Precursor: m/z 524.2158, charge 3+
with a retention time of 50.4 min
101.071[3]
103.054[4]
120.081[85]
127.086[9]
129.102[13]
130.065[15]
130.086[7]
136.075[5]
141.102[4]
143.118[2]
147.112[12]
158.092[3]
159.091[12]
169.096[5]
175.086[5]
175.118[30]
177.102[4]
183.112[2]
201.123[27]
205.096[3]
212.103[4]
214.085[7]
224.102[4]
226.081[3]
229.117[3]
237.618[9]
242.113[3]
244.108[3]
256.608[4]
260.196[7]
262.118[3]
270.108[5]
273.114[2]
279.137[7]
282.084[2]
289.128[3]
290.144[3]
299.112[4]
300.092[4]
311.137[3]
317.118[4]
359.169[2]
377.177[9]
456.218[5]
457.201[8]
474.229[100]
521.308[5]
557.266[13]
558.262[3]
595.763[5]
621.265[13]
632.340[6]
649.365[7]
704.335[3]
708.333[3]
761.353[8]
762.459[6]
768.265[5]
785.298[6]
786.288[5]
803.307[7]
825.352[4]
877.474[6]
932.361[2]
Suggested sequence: NW(+15.99)GEGWGFM(+15.99)PSDR
Assignment confidence: fair, 70%
Annotated peaks: 175.12 (y1 +R), 290.14 (y2 +D), 377.18 (y3 +S), 474.23 (y4 +P), 237.62 (y4(2+)), 621.27 (y5 +M(+15.99)), 311.14 (y5(2+)), 825.35 (y7 +GF), 803.31 (b7), 158.09 (y1-NH3), 359.17 (y3-H2O), 456.22 (y4-H2O), 457.20 (y4-NH3), 557.27 (y5-CH4SO), 279.14 (y5-CH4SO(2+)), 704.34 (y6-CH4SO), 761.35 (y7-CH4SO), 299.11 (b2-H2O), 785.30 (b7-H2O), 786.29 (b7-NH3), 932.36 (b8-H2O), 289.13 (a2), 177.10 (int(GF-CO)), 205.10 (int(GF)), 244.11 (int(GW)), 120.08 (imm(F)), 159.09 (imm(W))

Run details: The study's record names Mycobacterium tuberculosis and Homo sapiens. The sample: extract: FASP tryptic digest. Enzymatic digestion was performed using trypsin. Acquisition: HCD on Q Exactive.